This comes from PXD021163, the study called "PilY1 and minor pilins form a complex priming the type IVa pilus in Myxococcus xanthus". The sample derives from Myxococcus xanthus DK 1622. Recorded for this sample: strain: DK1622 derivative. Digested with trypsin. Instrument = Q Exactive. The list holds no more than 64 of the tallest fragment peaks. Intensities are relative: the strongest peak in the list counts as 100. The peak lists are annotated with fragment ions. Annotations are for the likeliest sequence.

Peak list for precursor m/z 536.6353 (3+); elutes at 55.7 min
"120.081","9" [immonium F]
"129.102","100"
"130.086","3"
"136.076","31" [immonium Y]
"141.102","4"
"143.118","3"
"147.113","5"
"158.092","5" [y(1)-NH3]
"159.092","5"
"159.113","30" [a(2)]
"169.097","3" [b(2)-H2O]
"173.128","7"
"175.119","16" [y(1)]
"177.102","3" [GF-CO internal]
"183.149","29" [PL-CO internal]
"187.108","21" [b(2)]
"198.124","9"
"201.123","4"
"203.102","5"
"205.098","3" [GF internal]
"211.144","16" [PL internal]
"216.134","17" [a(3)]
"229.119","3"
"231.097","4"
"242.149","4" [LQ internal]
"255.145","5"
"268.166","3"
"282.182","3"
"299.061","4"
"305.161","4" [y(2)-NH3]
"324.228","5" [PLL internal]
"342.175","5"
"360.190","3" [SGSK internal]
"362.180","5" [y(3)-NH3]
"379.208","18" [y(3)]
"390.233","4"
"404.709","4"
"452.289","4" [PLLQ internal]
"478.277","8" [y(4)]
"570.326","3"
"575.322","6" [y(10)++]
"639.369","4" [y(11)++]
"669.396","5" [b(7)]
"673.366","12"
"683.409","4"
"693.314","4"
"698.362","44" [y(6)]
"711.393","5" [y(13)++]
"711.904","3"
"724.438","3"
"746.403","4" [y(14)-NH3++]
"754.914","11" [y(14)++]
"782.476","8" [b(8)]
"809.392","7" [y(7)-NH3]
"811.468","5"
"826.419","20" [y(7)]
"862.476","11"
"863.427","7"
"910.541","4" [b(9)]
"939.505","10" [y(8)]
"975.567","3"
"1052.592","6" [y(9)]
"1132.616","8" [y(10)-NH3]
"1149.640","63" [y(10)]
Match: VSGSKPLLQYGVGFR
How sure: 0.99
PTMs: none
Calculated mass: 1606.8831 Da
Mass error: +0.6 ppm
Share of listed intensity explained: 65%
Bonds covered: 11 of 14
Precursor neutral mass: 1606.884 Da
Stretches of unproven order: G3-S4, Y10-G11, G13-F14